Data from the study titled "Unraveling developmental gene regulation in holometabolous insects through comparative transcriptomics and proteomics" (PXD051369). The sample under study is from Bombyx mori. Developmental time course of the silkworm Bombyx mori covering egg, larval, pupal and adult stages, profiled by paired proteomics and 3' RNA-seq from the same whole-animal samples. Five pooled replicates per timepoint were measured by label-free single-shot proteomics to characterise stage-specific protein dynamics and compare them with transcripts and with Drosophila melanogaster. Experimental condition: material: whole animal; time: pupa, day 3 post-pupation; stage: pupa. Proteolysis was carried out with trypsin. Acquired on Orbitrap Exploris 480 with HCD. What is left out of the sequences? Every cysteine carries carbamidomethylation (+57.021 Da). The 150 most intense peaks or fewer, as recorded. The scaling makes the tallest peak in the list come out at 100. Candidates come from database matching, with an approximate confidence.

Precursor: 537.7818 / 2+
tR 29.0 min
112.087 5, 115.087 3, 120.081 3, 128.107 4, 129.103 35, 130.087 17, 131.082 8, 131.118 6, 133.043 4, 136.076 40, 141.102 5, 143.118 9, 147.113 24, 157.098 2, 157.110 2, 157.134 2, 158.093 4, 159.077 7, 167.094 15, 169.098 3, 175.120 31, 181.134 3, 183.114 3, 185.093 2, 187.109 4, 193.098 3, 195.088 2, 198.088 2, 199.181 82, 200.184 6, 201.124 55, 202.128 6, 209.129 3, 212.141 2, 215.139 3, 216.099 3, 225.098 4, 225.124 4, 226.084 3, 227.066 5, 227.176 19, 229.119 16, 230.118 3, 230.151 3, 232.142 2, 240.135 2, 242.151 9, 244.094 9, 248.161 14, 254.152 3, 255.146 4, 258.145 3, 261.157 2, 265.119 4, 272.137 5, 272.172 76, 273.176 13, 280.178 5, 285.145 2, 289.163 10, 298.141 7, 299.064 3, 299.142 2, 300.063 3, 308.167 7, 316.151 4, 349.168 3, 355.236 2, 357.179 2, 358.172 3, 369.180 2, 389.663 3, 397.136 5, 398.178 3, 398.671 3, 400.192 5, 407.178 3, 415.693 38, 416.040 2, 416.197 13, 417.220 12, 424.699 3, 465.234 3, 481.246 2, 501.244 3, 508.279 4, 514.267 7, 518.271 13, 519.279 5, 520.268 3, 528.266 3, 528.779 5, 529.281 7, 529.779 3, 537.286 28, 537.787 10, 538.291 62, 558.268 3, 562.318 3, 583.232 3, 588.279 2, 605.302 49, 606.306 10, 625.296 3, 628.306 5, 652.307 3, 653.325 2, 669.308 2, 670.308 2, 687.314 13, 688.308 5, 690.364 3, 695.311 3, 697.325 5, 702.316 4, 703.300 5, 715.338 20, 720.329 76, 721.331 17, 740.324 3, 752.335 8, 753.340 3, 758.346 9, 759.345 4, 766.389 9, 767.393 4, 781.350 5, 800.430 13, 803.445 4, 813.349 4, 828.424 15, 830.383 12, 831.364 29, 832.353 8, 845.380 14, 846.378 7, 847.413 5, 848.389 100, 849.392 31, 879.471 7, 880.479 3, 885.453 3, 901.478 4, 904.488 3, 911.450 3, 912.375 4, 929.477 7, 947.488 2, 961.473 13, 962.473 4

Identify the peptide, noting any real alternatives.
* LLQDSTQNR	0.99

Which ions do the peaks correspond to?
imm. R-NH3: 112.09
y1-H2O: 157.11
y1-NH3: 158.09
y1: 175.12
a2: 199.18
a2 iso1: 200.18
QD-CO internal: 216.10
b2: 227.18
LQ internal: 242.15
QD internal: 244.09
y2-NH3: 272.14
y2: 289.16
b3: 355.24
LQD internal: 357.18
y3-NH3: 400.19
y7-H2O(2+): 415.69
y7-H2O(2+) iso1: 416.20
y3: 417.22
y7(2+): 424.70
y4-NH3: 501.24
y4: 518.27
prec-H2O(2+): 528.78
y5-NH3: 588.28
y5: 605.30
y5 iso1: 606.31
y6-H2O: 702.32
y6-NH3: 703.30
y6: 720.33
y6 iso1: 721.33
y7-H2O: 830.38
y7-NH3: 831.36
y7: 848.39
y7 iso1: 849.39
y8: 961.47
y8 iso1: 962.47